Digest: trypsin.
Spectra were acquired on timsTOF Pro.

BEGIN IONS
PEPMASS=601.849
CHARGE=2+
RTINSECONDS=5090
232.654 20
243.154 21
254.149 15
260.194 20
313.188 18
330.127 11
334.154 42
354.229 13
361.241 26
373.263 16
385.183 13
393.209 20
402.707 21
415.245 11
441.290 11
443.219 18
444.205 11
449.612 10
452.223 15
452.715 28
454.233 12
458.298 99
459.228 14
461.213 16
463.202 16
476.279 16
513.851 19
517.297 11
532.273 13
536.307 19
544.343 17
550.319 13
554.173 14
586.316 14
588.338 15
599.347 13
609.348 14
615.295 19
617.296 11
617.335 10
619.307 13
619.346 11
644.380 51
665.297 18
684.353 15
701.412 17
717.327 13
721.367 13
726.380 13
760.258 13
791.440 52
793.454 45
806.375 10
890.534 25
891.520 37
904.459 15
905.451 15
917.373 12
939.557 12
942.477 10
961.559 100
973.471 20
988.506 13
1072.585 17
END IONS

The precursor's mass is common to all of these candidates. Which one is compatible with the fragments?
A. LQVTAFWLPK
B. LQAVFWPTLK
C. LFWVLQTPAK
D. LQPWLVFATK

Option: B; peptide: LQAVFWPTLK.

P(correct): 0.99
Annotated peaks:
  260.194 y2
  361.241 y3
  458.298 y4
  644.380 y5
  791.440 y6
  961.559 y8
  313.188 b3
  1072.585 y9-NH3
  536.307 y9-H2O++